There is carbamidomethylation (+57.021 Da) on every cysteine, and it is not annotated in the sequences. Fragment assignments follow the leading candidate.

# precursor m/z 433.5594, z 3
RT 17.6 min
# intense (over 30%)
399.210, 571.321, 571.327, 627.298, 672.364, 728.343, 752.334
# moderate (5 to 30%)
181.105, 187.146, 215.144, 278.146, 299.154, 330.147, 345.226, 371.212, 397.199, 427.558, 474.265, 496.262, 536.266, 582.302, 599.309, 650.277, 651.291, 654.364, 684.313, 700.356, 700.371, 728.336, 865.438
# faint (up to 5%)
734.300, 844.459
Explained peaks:
ion	m/z
int. PMT	330.147
y3	345.226
a3	371.212
b3	399.210
parent-H2O^3	427.558
y4	474.265
b4	496.262
y5	571.321
a5	599.309
b5	627.298
y6-H2O	654.364
y6	672.364
a6	700.356
b6	728.343
Shortlist:
  RNQPMTPEAVR [0.99]
Modifications: none
Elemental formula: C53H91N19O17S
Calculated mass: 1297.6561 Da
Precursor error: +0.2 ppm
Bond coverage: 6 of 10
Observed mass: 1297.656 Da
Stretches of unproven order: R1-Q3, A9-R11

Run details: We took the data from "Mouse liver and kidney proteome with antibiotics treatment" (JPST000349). Species: Mus musculus. Proteolysis: trypsin. Acquired on TripleTOF 5600.